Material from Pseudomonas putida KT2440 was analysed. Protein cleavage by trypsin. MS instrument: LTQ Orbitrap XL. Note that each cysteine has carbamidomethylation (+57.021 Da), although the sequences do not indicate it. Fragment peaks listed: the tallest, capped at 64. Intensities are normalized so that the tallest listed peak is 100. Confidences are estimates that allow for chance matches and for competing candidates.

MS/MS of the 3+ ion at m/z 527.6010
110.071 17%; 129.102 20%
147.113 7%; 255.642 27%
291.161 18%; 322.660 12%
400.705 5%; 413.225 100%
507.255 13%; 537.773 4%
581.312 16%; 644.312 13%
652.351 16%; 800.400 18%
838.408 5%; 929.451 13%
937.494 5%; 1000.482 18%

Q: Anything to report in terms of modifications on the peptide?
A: No modifications to list.

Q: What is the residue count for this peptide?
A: The peptide is 15 residues long.

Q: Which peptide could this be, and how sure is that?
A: RAGQPAAEGVHWSSK
Estimated confidence: 99%
Other candidates: nothing close

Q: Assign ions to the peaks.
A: 413.225 (b4), 255.642 (b5++), 129.102 (y1-H2O), 1000.482 (y9), 800.400 (y7), 291.161 (b6++), 110.071 (immonium H), 652.351 (b7), 581.312 (b6), 644.312 (y5), 507.255 (y4), 929.451 (y8), 322.660 (y5++), 147.113 (y1), 400.705 (y7++), 838.408 (b9), 537.773 (b11++)

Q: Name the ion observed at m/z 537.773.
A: m/z 537.773 is assigned as b11++, that is, the first 11 residues (RAGQPAAEGVH), charge 2+.